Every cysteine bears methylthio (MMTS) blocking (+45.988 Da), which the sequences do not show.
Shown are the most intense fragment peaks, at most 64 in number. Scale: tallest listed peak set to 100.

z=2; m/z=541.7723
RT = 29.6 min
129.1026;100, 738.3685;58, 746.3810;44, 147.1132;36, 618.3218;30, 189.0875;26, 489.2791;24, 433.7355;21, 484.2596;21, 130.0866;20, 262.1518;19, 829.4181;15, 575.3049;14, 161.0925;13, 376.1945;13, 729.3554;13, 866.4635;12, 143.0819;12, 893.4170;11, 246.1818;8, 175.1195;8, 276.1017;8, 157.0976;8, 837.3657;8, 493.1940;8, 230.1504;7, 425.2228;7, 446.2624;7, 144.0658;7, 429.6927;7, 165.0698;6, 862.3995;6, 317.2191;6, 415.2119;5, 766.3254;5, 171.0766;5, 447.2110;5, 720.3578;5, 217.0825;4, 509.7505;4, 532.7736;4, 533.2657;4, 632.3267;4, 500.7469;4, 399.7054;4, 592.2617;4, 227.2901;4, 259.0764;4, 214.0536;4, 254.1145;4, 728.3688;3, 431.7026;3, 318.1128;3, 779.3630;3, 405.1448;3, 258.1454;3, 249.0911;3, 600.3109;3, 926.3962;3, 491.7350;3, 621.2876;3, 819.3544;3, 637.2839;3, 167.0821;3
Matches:
1) DTKYEEAVK: 0.99
Modifications: none | Matched intensity: 52% | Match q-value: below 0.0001 | Residues whose order the peaks leave open: none
Fragment annotation: 129.10 [y1-H2O], 130.09 [y1-NH3], 147.11 [y1], 189.09 [a2], 217.08 [b2], 246.18 [y2], 317.22 [y3], 425.22 [y7-NH3²⁺], 433.74 [y7²⁺], 446.26 [y4], 484.26 [y8²⁺], 493.19 [internal-YEEA], 575.30 [y5], 637.28 [b5], 720.36 [y6-H2O], 738.37 [y6], 766.33 [b6], 819.35 [b7-H2O], 837.37 [b7], 866.46 [y7]

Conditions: Sampled organism(s): Arabidopsis thaliana. Experimental condition: strain: Col-0; material: seedlings, 7-day-old; extract: streptavidin pull-down of biotinylated proteins, on-bead trypsin digest. Proteolytic enzyme: trypsin. Data were collected with HCD fragmentation on Orbitrap Exploris 480.